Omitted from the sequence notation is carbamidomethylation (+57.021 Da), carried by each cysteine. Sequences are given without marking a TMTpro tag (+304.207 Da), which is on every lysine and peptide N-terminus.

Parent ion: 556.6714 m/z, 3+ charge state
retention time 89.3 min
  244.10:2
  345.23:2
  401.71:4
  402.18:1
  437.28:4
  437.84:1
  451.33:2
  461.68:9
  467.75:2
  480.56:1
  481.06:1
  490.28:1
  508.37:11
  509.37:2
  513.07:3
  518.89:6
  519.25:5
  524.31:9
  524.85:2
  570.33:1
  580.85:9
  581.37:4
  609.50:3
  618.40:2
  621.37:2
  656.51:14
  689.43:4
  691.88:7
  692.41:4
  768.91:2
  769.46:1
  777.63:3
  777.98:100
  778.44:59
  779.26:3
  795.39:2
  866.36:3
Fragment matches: 508.37 [y2], 467.75 [b7²⁺], 524.31 [b8²⁺], 580.85 [b9²⁺], 509.37 [y2 M+1]
Best hit: AGAFPADLLGK
ID confidence: fairly high, 90%
PTMs: only the fixed ones; Theoretical neutral mass: 1666.9903 Da; Bonds covered: 3 of 10; Taxon: Streptomyces formicae

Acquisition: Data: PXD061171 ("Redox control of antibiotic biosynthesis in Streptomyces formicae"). This one is from Streptomyces formicae. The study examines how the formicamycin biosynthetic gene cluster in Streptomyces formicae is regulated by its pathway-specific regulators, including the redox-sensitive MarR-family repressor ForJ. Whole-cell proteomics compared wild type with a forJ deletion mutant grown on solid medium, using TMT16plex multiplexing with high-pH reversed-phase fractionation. The sample: material: whole-cell biomass; medium: SFM agar; time: 5 days growth. The proteins underwent trypsin digestion. Setup: Orbitrap Eclipse, CID. Low-resolution MS/MS; allow 0.5 m/z on fragment masses.